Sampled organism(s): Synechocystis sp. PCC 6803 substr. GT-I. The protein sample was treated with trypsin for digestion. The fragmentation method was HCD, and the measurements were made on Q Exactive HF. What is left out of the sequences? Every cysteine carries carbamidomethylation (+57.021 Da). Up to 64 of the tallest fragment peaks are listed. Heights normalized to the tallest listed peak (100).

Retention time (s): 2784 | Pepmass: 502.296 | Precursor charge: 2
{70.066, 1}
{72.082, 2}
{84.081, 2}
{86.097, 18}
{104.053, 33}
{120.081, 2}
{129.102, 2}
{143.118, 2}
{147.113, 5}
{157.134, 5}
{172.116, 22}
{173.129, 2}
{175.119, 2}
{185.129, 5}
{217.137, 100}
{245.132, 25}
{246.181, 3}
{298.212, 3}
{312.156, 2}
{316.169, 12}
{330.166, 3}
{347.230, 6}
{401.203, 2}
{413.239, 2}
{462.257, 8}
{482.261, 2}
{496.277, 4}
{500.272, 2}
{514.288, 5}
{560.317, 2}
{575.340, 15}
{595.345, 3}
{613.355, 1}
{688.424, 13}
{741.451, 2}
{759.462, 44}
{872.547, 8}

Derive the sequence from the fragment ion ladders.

For the precursor at m/z 502.296 in charge state 2+, the neutral mass is 1002.577 Da.

y series (read from the C-terminus; start 19.018, water plus a proton):
y1 147.113: +128.095 = K
y2 246.181: +99.068 = V
y3 347.230: +101.049 = T
y4 462.257: +115.027 = D
y5 575.340: +113.083 = L/I
y6 688.424: +113.084 = L/I
y7 759.462: +71.038 = A
y8 872.547: +113.085 = L/I
Intact peptide (MH+) less the final y ion: 131.04 = M

b ions, from the N-terminus, starting at a proton (1.007):
b2 245.132: +244.125 = tentatively F + P, or L/I + M, order unknown
b3 316.169: +71.037 = A

The peptide matched here is MLALIDTVK; its mass is calculated as 1002.578 Da. The ladders do not distinguish L from I.

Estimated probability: 99%
Interpreted peaks: imm V at 72.08, imm K-NH3 at 84.08, imm L/I at 86.10, imm M at 104.05, y1-H2O at 129.10, y1 at 147.11, int LA-CO at 157.13, int LA at 185.13, a2 at 217.14, b2 at 245.13, y2 at 246.18, int LAL at 298.21, int IDT-H2O at 312.16, b3 at 316.17, int IDT at 330.17, y3 at 347.23, int ALID at 413.24, y4 at 462.26, y5 at 575.34, y6 at 688.42, y7-H2O at 741.45, y7 at 759.46, y8 at 872.55